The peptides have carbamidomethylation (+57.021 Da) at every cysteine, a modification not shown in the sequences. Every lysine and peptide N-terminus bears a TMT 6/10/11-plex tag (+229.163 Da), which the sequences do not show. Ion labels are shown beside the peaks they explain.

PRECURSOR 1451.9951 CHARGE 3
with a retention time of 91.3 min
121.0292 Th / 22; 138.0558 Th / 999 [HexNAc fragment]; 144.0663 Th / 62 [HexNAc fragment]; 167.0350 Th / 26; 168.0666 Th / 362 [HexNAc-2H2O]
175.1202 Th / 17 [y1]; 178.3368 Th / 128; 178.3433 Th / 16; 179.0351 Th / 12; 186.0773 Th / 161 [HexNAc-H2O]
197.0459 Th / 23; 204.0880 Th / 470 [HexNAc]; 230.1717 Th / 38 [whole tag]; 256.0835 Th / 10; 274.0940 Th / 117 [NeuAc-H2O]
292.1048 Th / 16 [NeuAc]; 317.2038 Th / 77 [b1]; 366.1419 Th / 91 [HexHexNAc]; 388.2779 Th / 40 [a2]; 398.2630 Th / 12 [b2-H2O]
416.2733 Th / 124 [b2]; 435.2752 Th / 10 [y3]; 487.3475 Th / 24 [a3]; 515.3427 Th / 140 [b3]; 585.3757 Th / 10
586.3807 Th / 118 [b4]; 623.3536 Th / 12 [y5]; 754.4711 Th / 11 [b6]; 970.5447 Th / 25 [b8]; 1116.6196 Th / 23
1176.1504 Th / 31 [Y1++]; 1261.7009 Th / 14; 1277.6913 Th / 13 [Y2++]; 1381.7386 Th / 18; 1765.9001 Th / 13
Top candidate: SVVAPATDGGLN[Glycan:HexNAc4Hex5NeuAc2]LTSTFLR isolated at M+1 (90%)
PTMs: an N-glycan of composition HexNAc4Hex5NeuAc2 on N12; Calculated mass: 4351.9514 Da; Cleavages seen: 9 of 18; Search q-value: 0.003; Organism: Homo sapiens; Observed mass: 4352.963 Da (M+1 peak)

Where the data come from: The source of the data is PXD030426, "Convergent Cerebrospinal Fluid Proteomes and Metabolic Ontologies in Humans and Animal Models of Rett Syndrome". The study covers Homo sapiens and Rattus norvegicus. Tissue lysed in 8 M urea Tris buffer with protease and phosphatase inhibitors, trypsin digested overnight, TMT labelled and pooled; analysed on Orbitrap Fusion Lumos. Peptides were generated by digestion with trypsin. Data were collected with HCD fragmentation on Orbitrap Fusion Lumos.